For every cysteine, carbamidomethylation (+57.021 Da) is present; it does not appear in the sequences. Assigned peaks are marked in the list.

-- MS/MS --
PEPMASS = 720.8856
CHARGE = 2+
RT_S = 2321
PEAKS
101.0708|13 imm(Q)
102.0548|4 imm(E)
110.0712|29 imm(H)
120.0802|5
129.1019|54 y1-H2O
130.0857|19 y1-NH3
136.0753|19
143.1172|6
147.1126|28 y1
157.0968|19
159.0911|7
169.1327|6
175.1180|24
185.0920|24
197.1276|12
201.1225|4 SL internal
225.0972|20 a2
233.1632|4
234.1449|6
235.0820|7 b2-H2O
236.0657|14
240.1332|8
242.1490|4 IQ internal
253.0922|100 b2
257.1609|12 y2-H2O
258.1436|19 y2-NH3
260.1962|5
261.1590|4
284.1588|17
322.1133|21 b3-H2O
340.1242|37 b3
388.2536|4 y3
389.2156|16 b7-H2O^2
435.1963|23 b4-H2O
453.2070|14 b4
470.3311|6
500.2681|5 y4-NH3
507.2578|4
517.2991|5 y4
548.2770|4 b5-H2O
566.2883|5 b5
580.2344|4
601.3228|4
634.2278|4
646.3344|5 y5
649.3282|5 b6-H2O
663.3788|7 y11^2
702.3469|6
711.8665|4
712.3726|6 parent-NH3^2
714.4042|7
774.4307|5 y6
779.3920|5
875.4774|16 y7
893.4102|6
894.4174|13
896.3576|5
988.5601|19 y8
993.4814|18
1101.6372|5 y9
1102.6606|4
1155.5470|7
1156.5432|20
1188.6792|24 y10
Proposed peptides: {"DHSLLTKEEIQK": "99%"}
Theoretical neutral mass: 1439.7620 Da
Precursor mass error: -3.7 ppm
Bond coverage: 10 of 11
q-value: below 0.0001
Protein: Ras GTPase-activating-like protein IQGAP1,Ras GTPase-activating-like protein IQGAP3,Ras GTPase-activating-like protein IQGAP2 (MEDL_30399, A0A8S3S8P5)
Organism: Mytilus edulis
Stretches of unproven order: I10-Q11

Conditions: Organism: Mytilus edulis. The sample: material: digestive gland mitochondria; extract: phosphoprotein enrichment; treatment: hypoxia-reoxygenation (10 min anoxia, 15 min reoxygenation). The protein sample was treated with trypsin for digestion. Instrument used: Q Exactive.